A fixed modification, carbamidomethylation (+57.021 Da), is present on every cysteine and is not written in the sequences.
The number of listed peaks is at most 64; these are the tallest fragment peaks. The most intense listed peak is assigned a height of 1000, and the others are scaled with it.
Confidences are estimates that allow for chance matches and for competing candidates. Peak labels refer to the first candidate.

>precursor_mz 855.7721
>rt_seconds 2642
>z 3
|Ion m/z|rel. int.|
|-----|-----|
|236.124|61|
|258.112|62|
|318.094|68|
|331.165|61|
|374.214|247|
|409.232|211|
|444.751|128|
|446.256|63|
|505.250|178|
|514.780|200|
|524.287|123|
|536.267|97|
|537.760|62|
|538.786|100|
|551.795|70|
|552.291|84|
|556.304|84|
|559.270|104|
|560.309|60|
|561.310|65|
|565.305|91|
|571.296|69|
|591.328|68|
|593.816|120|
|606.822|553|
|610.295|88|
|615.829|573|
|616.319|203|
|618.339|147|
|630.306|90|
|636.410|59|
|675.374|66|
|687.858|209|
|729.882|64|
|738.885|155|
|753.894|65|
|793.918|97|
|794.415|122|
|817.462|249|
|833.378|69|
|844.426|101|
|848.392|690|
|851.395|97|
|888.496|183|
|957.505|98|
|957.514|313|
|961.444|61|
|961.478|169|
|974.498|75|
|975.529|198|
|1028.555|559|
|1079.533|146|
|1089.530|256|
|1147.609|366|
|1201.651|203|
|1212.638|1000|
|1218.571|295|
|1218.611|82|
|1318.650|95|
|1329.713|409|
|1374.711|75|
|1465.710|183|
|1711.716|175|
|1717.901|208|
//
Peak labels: 374.21 [y4]; 505.25 [y5]; 618.34 [y6]; 848.39 [y8]; 961.48 [y9]; 1089.53 [y10]; 1218.57 [y11]; 817.46 [b8]; 409.23 [b8++]; 888.50 [b9]; 444.75 [b9++]; 975.53 [b10]; 1147.61 [b12]; 738.89 [b15++]; 1717.90 [b17]; 974.50 [b19++]; 536.27 [y10-H2O++]; 957.51 [b10-H2O]; 1028.56 [b11-H2O]; 514.78 [b11-H2O++]; 565.31 [b12-H2O++]; 615.83 [b13-H2O++]; 1329.71 [b14-H2O]; 729.88 [b15-H2O++]; 793.92 [b16-H2O++]; 794.42 [b16-NH3++]
Possible peptides:
* HPSITAPIASATTVEQLDDLMGAAR (highly likely)
Modified residues: none
Elemental formula: C109H181N31O38S
Error: +1.6 ppm
Bond coverage: 11 of 24
Source protein: Aldo-keto reductase (CCNA_02724, A0A0H3CBB2)
Neutral mass: 2564.294 Da
Residues the ladder does not order: H1-I8, A11-T12, T13-V14, G22-R25

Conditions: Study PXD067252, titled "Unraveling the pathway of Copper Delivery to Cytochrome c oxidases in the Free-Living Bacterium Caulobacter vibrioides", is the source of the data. The sample under study is from Caulobacter vibrioides NA1000. Conditions of this sample: strain: NA1000; material: whole cells. Digestion enzyme: trypsin. Tandem mass spectra were obtained on timsTOF Pro.